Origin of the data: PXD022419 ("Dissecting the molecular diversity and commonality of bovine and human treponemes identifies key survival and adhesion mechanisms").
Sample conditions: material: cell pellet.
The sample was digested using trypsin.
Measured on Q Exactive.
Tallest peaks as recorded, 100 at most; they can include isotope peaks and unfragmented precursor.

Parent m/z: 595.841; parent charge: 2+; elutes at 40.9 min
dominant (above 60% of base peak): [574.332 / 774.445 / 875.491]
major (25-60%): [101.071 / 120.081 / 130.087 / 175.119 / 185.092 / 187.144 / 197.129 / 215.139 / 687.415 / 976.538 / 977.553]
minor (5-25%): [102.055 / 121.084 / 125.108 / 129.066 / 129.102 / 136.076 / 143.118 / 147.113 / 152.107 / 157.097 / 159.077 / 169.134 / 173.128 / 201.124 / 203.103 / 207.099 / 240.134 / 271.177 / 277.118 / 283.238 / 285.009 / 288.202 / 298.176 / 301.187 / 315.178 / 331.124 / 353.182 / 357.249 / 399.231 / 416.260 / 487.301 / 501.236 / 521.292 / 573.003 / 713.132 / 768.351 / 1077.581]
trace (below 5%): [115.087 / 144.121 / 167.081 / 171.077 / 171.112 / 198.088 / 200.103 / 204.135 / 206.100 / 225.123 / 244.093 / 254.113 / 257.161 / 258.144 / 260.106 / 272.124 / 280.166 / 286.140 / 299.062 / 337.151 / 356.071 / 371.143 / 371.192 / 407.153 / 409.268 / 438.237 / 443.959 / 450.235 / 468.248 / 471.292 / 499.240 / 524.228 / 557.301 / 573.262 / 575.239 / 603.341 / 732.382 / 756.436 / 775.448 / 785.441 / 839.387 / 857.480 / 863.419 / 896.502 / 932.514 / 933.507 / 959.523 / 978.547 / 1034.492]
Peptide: LTTTSLSAQLR
Probability: 0.99
Also possible: none
Formula: C50H91N15O18
Matched intensity: 56%
Bonds covered: 10 of 10
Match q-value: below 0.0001
Stretches of unproven order: none
Annotated peaks: 101.07 imm(Q), 159.08 int. SA, 173.13 int. SL-CO, 175.12 y1, 185.09 int. TT-H2O, 187.14 a2, 197.13 b2-H2O, 200.10 int. AQ, 201.12 int. SL, 203.10 int. TT, 215.14 b2, 271.18 y2-NH3, 288.20 y2, 298.18 b3-H2O, 416.26 y3, 487.30 y4, 557.30 y5-NH3, 574.33 y5, 687.42 y6, 756.44 y7-H2O, 774.45 y7, 775.45 y7+i, 857.48 y8-H2O, 875.49 y8, 959.52 y9-NH3, 976.54 y9, 1077.58 y10